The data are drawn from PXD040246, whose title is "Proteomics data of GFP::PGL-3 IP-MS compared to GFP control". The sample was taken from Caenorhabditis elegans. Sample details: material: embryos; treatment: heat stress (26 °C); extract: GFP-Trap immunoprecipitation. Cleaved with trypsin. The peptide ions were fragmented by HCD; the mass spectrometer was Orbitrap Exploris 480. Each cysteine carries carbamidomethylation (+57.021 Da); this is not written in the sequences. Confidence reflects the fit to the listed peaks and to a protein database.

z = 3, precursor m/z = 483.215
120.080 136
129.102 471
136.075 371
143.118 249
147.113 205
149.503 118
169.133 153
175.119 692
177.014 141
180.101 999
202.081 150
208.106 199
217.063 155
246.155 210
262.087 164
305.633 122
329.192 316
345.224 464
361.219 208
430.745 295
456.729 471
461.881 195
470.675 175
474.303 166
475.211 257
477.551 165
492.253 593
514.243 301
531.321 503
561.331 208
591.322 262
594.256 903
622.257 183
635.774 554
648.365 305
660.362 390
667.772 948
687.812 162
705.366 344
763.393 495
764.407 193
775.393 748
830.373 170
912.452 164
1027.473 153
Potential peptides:
#1 LM[Oxidation]CDHDESVVAR (very strong)
Protein: Beta-catenin-like protein hmp-2 (hmp-2, O44326)
Residues: 86-97
Observed mass: 1446.623 Da
Marked peaks: 667.772 y11++, 594.256 y10++, 775.393 y7, 175.119 y1, 635.774 y11-CH4SO++, 531.321 y5, 456.729 y8++, 345.224 y3, 660.362 y6, 514.243 y9++, 246.155 y2, 461.881 prec-CH4SO+++, 912.452 y8, 1027.473 y9